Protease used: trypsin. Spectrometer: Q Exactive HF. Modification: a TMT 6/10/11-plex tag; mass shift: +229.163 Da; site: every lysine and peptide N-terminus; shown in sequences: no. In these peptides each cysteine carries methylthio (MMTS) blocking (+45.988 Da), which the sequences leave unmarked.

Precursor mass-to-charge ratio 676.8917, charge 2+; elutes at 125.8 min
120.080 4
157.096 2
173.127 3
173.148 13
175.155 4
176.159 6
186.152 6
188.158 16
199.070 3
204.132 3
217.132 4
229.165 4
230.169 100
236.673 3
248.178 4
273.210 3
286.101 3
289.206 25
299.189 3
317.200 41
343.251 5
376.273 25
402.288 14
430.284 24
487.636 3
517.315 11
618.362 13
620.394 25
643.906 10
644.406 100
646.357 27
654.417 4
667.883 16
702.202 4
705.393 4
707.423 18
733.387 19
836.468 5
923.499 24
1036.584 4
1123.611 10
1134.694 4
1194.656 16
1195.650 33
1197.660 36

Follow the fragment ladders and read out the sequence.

At charge 2+, a precursor m/z of 676.8917 gives a neutral mass of 1351.769 Da.

y-ion series, C-terminus onward, starting at 19.018 (water plus a proton):
y1 376.273: +357.255 = K(+229.16)
y3 620.394: +244.121 = a gap that may be F + P, or L/I + M (this step gives no order)
y4 707.423: +87.029 = S
y5 836.468: +129.045 = E
y6 923.499: +87.031 = S
y7 1036.584: +113.085 = L/I
Difference between MH+ and the last y ion: 316.19 = S with the terminal +229.16

b series, N-terminal end first, starting from the mass of a proton (1.007):
b1 317.200: +316.193 = S with the terminal +229.16
b2 430.284: +113.084 = L/I
b3 517.315: +87.031 = S
b4 646.357: +129.042 = E
b5 733.387: +87.030 = S
Last b ion to MH+ minus water: 601.38 = a gap, not read here

Putting the steps together: SLSES[244.121 Da]K. This is not a full sequence. Read L as L or I.

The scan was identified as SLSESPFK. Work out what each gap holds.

Gap 244.121 -> PF (244.121)
Peptide mass: 1351.775 Da (calculated).

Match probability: 0.99
Annotation:
imm F 120.080
cleaved tag 230.169
a1 289.206
b1 317.200
y1 376.273
a2 402.288
b2 430.284
b3 517.315
a4 618.362
y3 620.394
b4 646.357
precursor-H2O^2 667.883
a5 705.393
y4 707.423
b5 733.387
y5 836.468
y6 923.499
y7 1036.584